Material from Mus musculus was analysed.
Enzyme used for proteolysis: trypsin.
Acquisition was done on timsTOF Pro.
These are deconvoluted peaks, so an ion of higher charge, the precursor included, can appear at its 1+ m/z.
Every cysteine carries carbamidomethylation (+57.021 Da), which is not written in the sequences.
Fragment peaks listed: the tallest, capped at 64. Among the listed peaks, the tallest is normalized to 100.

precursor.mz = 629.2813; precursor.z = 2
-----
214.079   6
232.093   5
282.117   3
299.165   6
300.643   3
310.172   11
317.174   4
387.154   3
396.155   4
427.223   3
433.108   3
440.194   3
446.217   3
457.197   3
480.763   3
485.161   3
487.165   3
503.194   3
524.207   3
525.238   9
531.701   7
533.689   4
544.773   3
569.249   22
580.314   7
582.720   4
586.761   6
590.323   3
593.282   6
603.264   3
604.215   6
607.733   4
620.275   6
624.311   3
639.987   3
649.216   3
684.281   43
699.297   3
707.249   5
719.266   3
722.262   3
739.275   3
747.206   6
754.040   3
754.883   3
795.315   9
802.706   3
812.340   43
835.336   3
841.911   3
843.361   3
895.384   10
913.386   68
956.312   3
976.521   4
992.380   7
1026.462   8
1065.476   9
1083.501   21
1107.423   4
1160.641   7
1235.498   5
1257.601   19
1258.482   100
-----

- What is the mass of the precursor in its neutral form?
  M = (m/z − 1.00728) × 2 = 1256.548 Da.

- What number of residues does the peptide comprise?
  The peptide has 12 residues.

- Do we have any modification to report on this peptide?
  No, there is none to report.

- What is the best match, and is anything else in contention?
  * SSGLTQDSGDYK (prob. 0.99)

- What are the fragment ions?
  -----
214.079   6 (b3-H2O)
232.093   5 (b3)
282.117   3 (?)
299.165   6 (?)
300.643   3 (?)
310.172   11 (y2)
317.174   4 (?)
387.154   3 (?)
396.155   4 (?)
427.223   3 (?)
433.108   3 (?)
440.194   3 (?)
446.217   3 (b5)
457.197   3 (y8++)
480.763   3 (?)
485.161   3 (?)
487.165   3 (?)
503.194   3 (?)
524.207   3 (?)
525.238   9 (?)
531.701   7 (?)
533.689   4 (?)
544.773   3 (?)
569.249   22 (y5)
580.314   7 (?)
582.720   4 (?)
586.761   6 (?)
590.323   3 (?)
593.282   6 (?)
603.264   3 (?)
604.215   6 (?)
607.733   4 (?)
620.275   6 (parent-H2O++)
624.311   3 (?)
639.987   3 (?)
649.216   3 (?)
684.281   43 (y6)
699.297   3 (?)
707.249   5 (?)
719.266   3 (?)
722.262   3 (?)
739.275   3 (?)
747.206   6 (?)
754.040   3 (?)
754.883   3 (?)
795.315   9 (y7-NH3)
802.706   3 (?)
812.340   43 (y7)
835.336   3 (?)
841.911   3 (?)
843.361   3 (?)
895.384   10 (y8-H2O)
913.386   68 (y8)
956.312   3 (?)
976.521   4 (?)
992.380   7 (?)
1026.462   8 (y9)
1065.476   9 (y10-H2O)
1083.501   21 (y10)
1107.423   4 (?)
1160.641   7 (?)
1235.498   5 (?)
1257.601   19 (?)
1258.482   100 (?)
-----

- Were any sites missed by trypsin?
  None present.

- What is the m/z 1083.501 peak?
  It is y10 at m/z 1083.501: the last 10 residues (GLTQDSGDYK), charge 1+.

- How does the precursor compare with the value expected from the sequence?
  That is an error of -3.2 ppm, since the calculated m/z is 629.2833.

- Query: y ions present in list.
  y2, y5, y6, y7, y8, y9 and y10.